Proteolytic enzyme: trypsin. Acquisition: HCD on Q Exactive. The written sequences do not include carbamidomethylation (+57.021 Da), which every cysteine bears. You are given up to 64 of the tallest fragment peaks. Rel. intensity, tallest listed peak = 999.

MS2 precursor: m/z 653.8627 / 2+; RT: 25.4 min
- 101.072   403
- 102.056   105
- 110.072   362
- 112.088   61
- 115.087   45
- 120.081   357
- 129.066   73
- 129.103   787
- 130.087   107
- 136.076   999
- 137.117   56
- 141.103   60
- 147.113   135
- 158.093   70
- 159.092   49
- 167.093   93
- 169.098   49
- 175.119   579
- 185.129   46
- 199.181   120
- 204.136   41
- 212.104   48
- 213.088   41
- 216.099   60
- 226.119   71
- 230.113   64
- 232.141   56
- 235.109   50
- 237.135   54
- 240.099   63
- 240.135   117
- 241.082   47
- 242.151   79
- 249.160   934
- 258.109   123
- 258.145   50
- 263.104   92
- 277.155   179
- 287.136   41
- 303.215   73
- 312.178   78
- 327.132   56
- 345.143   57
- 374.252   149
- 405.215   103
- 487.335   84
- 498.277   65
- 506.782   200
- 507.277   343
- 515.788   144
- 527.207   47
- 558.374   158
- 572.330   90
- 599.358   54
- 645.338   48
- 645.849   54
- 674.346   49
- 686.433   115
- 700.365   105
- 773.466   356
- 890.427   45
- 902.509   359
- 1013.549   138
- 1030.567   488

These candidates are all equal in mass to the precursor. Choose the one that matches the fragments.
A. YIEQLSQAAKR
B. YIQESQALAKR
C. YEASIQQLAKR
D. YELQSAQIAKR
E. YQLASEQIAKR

B, namely YIQESQALAKR. Match counts for b and y ions: 8 for A, 13 for B, 5 for C, 7 for D and 7 for E.

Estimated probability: 99%
Marked peaks: 175.119 -> y1, 303.215 -> y2, 374.252 -> y3, 487.335 -> y4, 558.374 -> y5, 686.433 -> y6, 773.466 -> y7, 902.509 -> y8, 1030.567 -> y9, 515.788 -> y9 2+, 572.330 -> y10 2+, 277.155 -> b2, 405.215 -> b3, 158.093 -> y1-NH3, 1013.549 -> y9-NH3, 506.782 -> y9-H2O 2+, 507.277 -> y9-NH3 2+, 249.160 -> a2, 185.129 -> internal AL, 216.099 -> internal SQ, 230.113 -> internal QE-CO, 240.099 -> internal QE-H2O, 242.151 -> internal IQ, 258.109 -> internal QE, 287.136 -> internal SQA, 327.132 -> internal QES-H2O, 345.143 -> internal QES, 101.072 -> Imm-Q, 102.056 -> Imm-E, 112.088 -> Imm-R-NH3, 136.076 -> Imm-Y